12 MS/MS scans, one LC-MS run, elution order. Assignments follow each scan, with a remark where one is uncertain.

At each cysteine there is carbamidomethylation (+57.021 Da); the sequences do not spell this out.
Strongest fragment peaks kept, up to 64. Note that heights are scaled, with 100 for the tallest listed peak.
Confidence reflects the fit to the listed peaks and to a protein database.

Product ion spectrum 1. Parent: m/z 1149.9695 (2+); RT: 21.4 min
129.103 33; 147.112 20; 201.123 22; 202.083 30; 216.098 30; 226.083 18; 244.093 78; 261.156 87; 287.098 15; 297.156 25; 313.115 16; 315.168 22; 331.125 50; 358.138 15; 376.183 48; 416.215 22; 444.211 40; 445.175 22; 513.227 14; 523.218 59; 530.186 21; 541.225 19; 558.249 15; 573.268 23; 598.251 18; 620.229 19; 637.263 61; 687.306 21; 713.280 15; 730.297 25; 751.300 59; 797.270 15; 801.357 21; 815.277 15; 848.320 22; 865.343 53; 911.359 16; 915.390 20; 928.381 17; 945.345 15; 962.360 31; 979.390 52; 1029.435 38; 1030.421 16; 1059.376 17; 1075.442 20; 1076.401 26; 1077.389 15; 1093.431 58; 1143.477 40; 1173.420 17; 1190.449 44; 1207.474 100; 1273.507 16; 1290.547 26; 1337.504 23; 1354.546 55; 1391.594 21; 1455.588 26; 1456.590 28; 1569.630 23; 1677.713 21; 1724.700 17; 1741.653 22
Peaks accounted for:
129.10	y1-H2O
147.11	y1
201.12	b2
202.08	int SN
216.10	int NT
226.08	int NE-H2O
244.09	int NE
261.16	y2
287.10	int NGD
297.16	b3-H2O
313.12	int SNE-H2O
315.17	b3
331.13	int SNE
358.14	int NEN
376.18	y3
416.22	a4
444.21	b4
523.22	y4
541.23	b5-NH3
558.25	b5
598.25	b6-NH3
620.23	y5-NH3
637.26	y5
687.31	y6-CH4SO
713.28	b7-NH3
730.30	b7
751.30	y6
848.32	y7-NH3
865.34	y7
915.39	y8-CH4SO
928.38	y16 2+
962.36	y8-NH3
979.39	y8
1029.44	y9-CH4SO
1075.44	b10-NH3
1076.40	y9-NH3
1093.43	y9
1143.48	y10-CH4SO
1190.45	y10-NH3
1207.47	y10
1290.55	y11-CH4SO
1337.50	y11-NH3
1354.55	y11
1391.59	y12-CH4SO
1455.59	y12
1456.59	y12 iso1
1569.63	y13
Leading candidate: ISNENGDNTFNNNNNNM[+15.9949]DNK (99%)
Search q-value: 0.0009; Organism: Plasmodium falciparum; Neutral mass: 2297.924 Da

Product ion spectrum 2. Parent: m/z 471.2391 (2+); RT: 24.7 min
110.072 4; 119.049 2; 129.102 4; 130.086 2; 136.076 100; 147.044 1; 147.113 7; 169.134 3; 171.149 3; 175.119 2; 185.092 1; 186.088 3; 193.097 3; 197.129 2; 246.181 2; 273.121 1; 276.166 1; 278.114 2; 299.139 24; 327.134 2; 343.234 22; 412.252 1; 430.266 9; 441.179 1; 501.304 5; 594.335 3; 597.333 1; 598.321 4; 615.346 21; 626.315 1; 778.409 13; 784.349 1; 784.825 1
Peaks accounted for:
129.10	y1-H2O
130.09	y1-NH3
136.08	imm Y
147.11	y1
169.13	int PV-CO
185.09	int SP
186.09	int NA
197.13	int PV
246.18	y2
273.12	int NAS
278.11	int YN
299.14	a2
327.13	b2
343.23	y3
412.25	y4-H2O
430.27	y4
441.18	b3
501.30	y5
597.33	y6-H2O
598.32	y6-NH3
615.35	y6
778.41	y7
Leading candidate: YYNASPVK (99%)
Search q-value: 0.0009; Organism: Plasmodium falciparum; Neutral mass: 940.464 Da

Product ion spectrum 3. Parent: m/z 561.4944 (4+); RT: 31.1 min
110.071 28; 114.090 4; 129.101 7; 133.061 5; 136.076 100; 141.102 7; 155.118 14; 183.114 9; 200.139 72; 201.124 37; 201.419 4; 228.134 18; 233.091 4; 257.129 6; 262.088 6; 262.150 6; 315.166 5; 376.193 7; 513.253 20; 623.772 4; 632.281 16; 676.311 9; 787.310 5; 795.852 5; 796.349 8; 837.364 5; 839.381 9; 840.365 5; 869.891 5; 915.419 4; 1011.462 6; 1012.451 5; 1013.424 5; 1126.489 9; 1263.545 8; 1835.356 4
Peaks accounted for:
110.07	imm H
136.08	imm Y
200.14	a2
228.13	b2
257.13	y4 2+
262.15	y2
376.19	y3
513.25	y4
623.77	y10-NH3 2+
632.28	y10 2+
676.31	y5
796.35	y13 2+
839.38	y6
1011.46	y8
1126.49	y9
1263.55	y10
Leading candidate: NIYNM[+15.9949]N[+0.9840]NVHDTAYYHNSR (35%) / NIYN[+0.9840]M[+15.9949]NNVHDTAYYHNSR (30%) / NIYNM[+15.9949]NN[+0.9840]VHDTAYYHNSR (25%)
Organism: Plasmodium falciparum; Neutral mass: 2241.948 Da

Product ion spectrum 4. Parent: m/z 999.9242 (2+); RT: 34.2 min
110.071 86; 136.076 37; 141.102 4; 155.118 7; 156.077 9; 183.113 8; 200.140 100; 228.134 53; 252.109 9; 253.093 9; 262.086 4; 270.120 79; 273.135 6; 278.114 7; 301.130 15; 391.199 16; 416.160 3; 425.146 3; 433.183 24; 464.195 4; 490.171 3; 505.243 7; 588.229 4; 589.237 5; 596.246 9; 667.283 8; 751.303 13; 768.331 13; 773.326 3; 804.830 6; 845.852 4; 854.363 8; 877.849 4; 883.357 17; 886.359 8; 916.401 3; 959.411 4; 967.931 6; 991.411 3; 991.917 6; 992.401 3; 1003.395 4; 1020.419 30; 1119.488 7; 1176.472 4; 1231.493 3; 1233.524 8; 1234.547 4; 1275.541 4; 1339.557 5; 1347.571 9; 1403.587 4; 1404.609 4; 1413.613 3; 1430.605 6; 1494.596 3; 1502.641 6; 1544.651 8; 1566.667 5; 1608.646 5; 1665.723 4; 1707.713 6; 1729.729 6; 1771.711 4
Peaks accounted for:
110.07	imm H
136.08	imm Y
200.14	a2
228.13	b2
252.11	y2-H2O
253.09	y2-NH3
262.09	int NM[+15.9949]
270.12	y2
273.14	int YH-CO
278.11	int YN
301.13	int YH
391.20	b3
416.16	y3-NH3
425.15	int YNM[+15.9949]
433.18	y3
464.20	int YYH
490.17	int NM[+15.9949]NN
505.24	b4
596.25	y4
667.28	y5
751.30	y6-NH3
768.33	y6
804.83	y13 2+
854.36	y14-CH4SO 2+
877.85	y14-NH3 2+
883.36	y7
886.36	y14 2+
991.41	precursor-NH3 2+
991.92	precursor-NH3 2+ iso1
1003.40	y8-NH3
1020.42	y8
1119.49	y9
1233.52	y10
1347.57	y11
1403.59	b12
1430.61	y12-CH4SO
1494.60	y12
1544.65	y13-CH4SO
1566.67	b13
1608.65	y13
1665.72	b14-CH4SO
1707.71	y14-CH4SO
1729.73	b14
1771.71	y14
Leading candidate: NIYNM[+15.9949]NNVHDTAYYHN (99%)
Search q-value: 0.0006; Organism: Plasmodium falciparum; Neutral mass: 1997.834 Da

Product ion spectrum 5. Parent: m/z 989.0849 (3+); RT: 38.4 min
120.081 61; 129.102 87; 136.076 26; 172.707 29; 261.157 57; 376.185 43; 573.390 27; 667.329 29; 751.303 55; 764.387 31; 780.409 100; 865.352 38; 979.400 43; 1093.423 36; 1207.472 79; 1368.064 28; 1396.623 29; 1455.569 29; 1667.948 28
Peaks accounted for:
120.08	imm F
129.10	y1-H2O
136.08	imm Y
261.16	y2
376.19	y3
667.33	b5
751.30	y6
780.41	b6
865.35	y7
979.40	y8
1093.42	y9
1207.47	y10
1396.62	b12
1455.57	y12
Leading candidate: KNFYNISNENGDNTFNNNNNNM[+15.9949]DNK (90%)
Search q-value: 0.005; Organism: Plasmodium falciparum; Neutral mass: 2964.233 Da

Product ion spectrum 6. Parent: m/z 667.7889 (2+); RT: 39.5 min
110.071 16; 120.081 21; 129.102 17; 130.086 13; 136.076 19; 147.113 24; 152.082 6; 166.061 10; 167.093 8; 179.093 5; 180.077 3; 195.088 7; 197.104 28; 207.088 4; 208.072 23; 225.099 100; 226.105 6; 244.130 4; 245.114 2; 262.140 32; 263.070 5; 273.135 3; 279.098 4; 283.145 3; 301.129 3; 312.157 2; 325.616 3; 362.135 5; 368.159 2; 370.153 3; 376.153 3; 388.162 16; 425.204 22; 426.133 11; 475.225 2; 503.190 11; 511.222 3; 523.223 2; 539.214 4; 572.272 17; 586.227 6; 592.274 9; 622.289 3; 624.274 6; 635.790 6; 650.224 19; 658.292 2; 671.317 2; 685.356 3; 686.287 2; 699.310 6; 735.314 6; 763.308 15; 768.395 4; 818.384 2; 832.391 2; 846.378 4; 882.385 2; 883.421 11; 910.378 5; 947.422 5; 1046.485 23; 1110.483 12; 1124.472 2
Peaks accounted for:
110.07	imm H
120.08	imm F
129.10	y1-H2O
130.09	y1-NH3
136.08	imm Y
147.11	y1
197.10	a2
207.09	b2-H2O
225.10	b2
226.11	b2 iso1
244.13	y2-H2O
245.11	y2-NH3
262.14	y2
263.07	int DM[+15.9949]
273.14	int HY-CO
279.10	int YD
301.13	int HY
325.62	b5 2+
370.15	b3-H2O
376.15	int DM[+15.9949]I
388.16	b3
425.20	y3
426.13	int YDM[+15.9949]
503.19	b4
523.22	int DM[+15.9949]IF
539.21	int YDM[+15.9949]I
572.27	y4
586.23	b5-CH4SO
592.27	y9-CH4SO 2+
624.27	y9 2+
635.79	precursor-CH4SO 2+
650.22	b5
685.36	y5
699.31	b6-CH4SO
735.31	a6
763.31	b6
768.40	y6-CH4SO
832.39	y6
846.38	b7-CH4SO
882.39	a7
883.42	y7-CH4SO
910.38	b7
947.42	y7
1046.49	y8-CH4SO
1110.48	y8
1124.47	b9-CH4SO
Leading candidate: SHYDM[+15.9949]IFYDK (99%)
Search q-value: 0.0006; Organism: Plasmodium falciparum; Neutral mass: 1333.563 Da

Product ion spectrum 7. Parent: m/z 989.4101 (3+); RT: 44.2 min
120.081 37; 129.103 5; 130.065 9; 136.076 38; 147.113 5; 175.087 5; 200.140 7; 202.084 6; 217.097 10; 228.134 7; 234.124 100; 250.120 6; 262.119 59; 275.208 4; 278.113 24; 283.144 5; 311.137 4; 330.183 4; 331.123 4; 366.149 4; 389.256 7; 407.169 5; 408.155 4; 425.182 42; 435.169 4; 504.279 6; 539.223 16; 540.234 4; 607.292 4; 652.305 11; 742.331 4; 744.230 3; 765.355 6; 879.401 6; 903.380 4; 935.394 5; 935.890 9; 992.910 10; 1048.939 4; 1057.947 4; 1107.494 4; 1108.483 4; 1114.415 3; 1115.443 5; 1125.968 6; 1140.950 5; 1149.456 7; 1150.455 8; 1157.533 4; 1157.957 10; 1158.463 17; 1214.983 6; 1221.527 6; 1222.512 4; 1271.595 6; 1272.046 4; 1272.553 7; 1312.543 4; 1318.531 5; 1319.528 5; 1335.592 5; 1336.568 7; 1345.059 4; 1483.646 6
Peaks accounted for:
120.08	imm F
129.10	y1-H2O
136.08	imm Y
147.11	y1
200.14	int NI-CO
202.08	int SN
228.13	int NI
234.12	a2
250.12	int YN-CO
262.12	b2
275.21	y2
278.11	int YN
283.14	int FY-CO
311.14	int FY
331.12	int SNE
389.26	y3
407.17	b3-H2O
408.16	b3-NH3
425.18	b3
504.28	y4
539.22	b4
652.31	b5
765.36	y6
879.40	y7
935.89	y16 2+
992.91	y17 2+
1108.48	y9
1125.97	y20-CH4SO 2+
1149.46	y20-NH3 2+
1157.96	y20 2+
1158.46	y20 2+ iso1
1222.51	y10
1272.55	y11-CH4SO
1318.53	y11-H2O
1319.53	y11-NH3
1336.57	y11
1483.65	y12
Leading candidate: NFYNISNENGDNTFNNNN[+0.9840]NNM[+15.9949]DNKK (25%) / NFYNISNENGDNTFNN[+0.9840]NNNNM[+15.9949]DNKK (25%) / NFYNISNENGDNTFNNN[+0.9840]NNNM[+15.9949]DNKK (20%) / NFYNISNENGDNTFN[+0.9840]NNNNNM[+15.9949]DNKK (20%)
Organism: Plasmodium falciparum; Neutral mass: 2965.208 Da

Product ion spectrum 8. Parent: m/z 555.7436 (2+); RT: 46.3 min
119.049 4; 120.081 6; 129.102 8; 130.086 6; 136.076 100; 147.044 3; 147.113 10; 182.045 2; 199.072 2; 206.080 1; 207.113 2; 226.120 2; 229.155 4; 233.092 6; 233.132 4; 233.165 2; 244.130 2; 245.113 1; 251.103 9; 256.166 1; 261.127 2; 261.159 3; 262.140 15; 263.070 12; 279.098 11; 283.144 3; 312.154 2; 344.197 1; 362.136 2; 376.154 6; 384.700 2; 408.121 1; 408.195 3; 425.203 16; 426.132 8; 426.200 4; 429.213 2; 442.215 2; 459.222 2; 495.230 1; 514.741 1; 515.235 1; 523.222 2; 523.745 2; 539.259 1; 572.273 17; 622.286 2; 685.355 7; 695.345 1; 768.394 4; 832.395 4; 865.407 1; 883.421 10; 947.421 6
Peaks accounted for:
120.08	imm F
129.10	y1-H2O
130.09	y1-NH3
136.08	imm Y
147.11	y1
233.13	int M[+15.9949]I-CO
233.17	int IF-CO
244.13	y2-H2O
245.11	y2-NH3
251.10	a2
261.13	int M[+15.9949]I
261.16	int IF
262.14	y2
263.07	int DM[+15.9949]
279.10	b2
362.14	b3-CH4SO
376.15	int DM[+15.9949]I
408.12	b3-H2O
408.20	int M[+15.9949]IF
425.20	y3
426.13	b3
523.22	int DM[+15.9949]IF
523.75	precursor-CH4SO 2+
572.27	y4
622.29	b5-CH4SO
685.36	y5
768.39	y6-CH4SO
832.40	y6
883.42	y7-CH4SO
947.42	y7
Leading candidate: YDM[+15.9949]IFYDK (99%)
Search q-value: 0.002; Organism: Plasmodium falciparum; Neutral mass: 1109.473 Da

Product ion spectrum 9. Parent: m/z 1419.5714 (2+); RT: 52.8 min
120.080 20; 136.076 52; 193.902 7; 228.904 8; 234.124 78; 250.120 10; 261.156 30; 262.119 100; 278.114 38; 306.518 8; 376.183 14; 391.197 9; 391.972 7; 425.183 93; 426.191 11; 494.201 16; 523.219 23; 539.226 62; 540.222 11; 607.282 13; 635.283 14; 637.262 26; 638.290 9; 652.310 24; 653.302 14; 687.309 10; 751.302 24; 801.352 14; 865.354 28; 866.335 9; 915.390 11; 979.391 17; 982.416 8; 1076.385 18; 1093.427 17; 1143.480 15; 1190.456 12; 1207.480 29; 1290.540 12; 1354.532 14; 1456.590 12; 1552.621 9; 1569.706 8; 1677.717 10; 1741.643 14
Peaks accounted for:
120.08	imm F
136.08	imm Y
234.12	a2
250.12	int YN-CO
261.16	y2
262.12	b2
278.11	int YN
376.18	y3
391.20	int YNI
425.18	b3
523.22	y4
539.23	b4
635.28	b5-NH3
637.26	y5
652.31	b5
687.31	y6-CH4SO
751.30	y6
801.35	y7-CH4SO
865.35	y7
915.39	y8-CH4SO
979.39	y8
1093.43	y9
1143.48	y10-CH4SO
1190.46	y10-NH3
1207.48	y10
1290.54	y11-CH4SO
1552.62	y13-NH3
Leading candidate: NFYNISNEN[+0.9840]GDNTFNNNNNNM[+15.9949]DNK (40%) / NFYNISNENGDNTFNNNNNNM[+15.9949]DNK at M+1 (35%) / NFYNISNENGDN[+0.9840]TFNNNNNNM[+15.9949]DNK (5%)
Organism: Plasmodium falciparum; Neutral mass: 2837.128 Da

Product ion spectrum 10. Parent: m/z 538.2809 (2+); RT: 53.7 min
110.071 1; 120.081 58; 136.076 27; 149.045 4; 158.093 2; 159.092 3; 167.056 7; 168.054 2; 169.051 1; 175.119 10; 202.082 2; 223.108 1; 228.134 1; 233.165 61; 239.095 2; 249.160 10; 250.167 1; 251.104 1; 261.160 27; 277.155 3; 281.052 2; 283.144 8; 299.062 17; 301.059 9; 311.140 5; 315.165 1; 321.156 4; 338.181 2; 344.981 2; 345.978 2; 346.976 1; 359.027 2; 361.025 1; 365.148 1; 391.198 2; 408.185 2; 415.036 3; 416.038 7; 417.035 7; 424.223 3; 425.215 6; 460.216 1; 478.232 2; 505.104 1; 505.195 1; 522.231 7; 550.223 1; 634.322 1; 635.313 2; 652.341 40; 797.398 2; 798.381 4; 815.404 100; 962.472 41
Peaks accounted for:
120.08	imm F
136.08	imm Y
158.09	y1-NH3
175.12	y1
202.08	int NS
223.11	int SY-CO
228.13	int IN
233.17	a2
249.16	int YI-CO
251.10	int SY
261.16	b2
277.16	int YI
283.14	int FY-CO
311.14	int FY
315.17	int INS
321.16	y2-NH3
338.18	y2
365.15	int NSY
391.20	int YIN
408.19	y3-NH3
424.22	b3
425.22	y3
478.23	int YINS
522.23	y4-NH3
634.32	b5-NH3
635.31	y5-NH3
652.34	y5
797.40	y6-H2O
798.38	y6-NH3
815.40	y6
962.47	y7
Leading candidate: IFYINSYR (99%)
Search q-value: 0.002; Organism: Plasmodium falciparum; Neutral mass: 1074.547 Da

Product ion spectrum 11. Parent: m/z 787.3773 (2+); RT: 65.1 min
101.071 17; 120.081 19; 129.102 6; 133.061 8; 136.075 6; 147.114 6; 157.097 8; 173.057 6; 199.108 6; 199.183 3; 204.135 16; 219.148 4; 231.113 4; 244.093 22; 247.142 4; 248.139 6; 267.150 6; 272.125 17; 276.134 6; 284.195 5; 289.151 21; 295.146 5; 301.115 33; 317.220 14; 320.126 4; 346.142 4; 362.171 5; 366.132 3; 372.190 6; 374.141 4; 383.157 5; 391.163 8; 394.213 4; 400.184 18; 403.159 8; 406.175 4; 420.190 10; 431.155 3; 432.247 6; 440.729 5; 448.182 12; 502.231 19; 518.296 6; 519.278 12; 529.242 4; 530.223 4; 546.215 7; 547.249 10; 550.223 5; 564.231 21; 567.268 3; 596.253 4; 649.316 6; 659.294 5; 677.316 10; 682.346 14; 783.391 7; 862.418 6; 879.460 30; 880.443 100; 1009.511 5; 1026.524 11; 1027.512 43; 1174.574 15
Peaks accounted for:
101.07	imm Q
120.08	imm F
129.10	a2
136.08	imm Y
147.11	y1
157.10	b2
173.06	int GD
199.11	int PT
204.14	y2
244.09	int DQ
248.14	int QF-CO
267.15	int FF-CO
272.13	b3
276.13	int QF
295.15	int FF
301.12	int GDQ
317.22	y3
362.17	int PTY
366.13	int YSN[+0.9840]
372.19	a4
383.16	b4-NH3
391.16	int DQF
400.18	b4
432.25	y4
440.73	y8 2+
448.18	int GDQF
519.28	y5
529.24	b5-H2O
530.22	b5-NH3
547.25	b5
564.23	int PTYSN[+0.9840]
677.32	int PTYSN[+0.9840]L
682.35	y6
783.39	y7
880.44	y8
1009.51	y9-H2O
1027.51	y9
1174.57	y10
Leading candidate: VGDQFFPTYSN[+0.9840]LGK (99%)
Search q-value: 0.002; Organism: Plasmodium falciparum; Neutral mass: 1572.740 Da

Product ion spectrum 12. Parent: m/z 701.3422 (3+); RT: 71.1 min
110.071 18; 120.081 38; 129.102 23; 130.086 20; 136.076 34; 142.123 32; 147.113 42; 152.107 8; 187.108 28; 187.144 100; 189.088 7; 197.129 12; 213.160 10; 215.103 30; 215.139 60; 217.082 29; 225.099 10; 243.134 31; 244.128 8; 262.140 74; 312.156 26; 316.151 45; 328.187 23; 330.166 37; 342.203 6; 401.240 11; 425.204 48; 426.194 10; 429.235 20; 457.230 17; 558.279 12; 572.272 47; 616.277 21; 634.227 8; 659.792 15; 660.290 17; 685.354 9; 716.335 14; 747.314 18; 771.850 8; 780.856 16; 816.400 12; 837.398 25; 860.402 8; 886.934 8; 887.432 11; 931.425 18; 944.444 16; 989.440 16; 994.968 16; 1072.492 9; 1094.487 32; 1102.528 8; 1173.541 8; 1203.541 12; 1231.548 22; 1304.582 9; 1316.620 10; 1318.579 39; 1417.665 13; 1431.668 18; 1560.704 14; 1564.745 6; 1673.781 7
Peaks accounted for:
110.07	imm H
120.08	imm F
129.10	y1-H2O
130.09	y1-NH3
136.08	imm Y
147.11	y1
187.11	int DV-CO
187.14	a2
189.09	int TD-CO
197.13	b2-H2O
213.16	int VL
215.10	int DV
215.14	b2
217.08	int TD
225.10	int SH
243.13	int LE
244.13	y2-H2O
262.14	y2
312.16	b3-H2O
316.15	int TDV
328.19	int DVL
330.17	b3
342.20	int VLE
401.24	a4
425.20	y3
429.24	b4
457.23	int DVLE
572.27	y4
616.28	y9 2+
659.79	y10 2+
660.29	y10 2+ iso1
685.35	y5
716.34	y11 2+
771.85	y12-H2O 2+
780.86	y12 2+
816.40	y6
837.40	y13 2+
886.93	y14 2+
887.43	y14 2+ iso1
931.43	y7
944.44	y15 2+
994.97	y16 2+
1094.49	y8
1231.55	y9
1318.58	y10
1417.67	b12
1431.67	y11
1560.70	y12
1673.78	y13
Leading candidate: ITDVLELSHYDMIFYDK (99%)
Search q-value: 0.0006; Organism: Plasmodium falciparum; Neutral mass: 2101.005 Da

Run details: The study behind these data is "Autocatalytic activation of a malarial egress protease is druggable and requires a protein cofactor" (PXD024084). The material is from Plasmodium falciparum 3D7. Schizont lysates were immunoprecipitated with anti-HA magnetic beads, separated by SDS-PAGE, and Coomassie bands were excised and digested in-gel with trypsin. Nano-LC on a C18 EasySpray column, DDA on an Orbitrap Fusion Lumos. Sample details: material: schizonts (in human erythrocytes); extract: anti-HA immunoprecipitate, SDS-PAGE gel band; fraction: gel band J. Proteolysis was carried out with trypsin. Data were collected with HCD fragmentation on Orbitrap Fusion Lumos.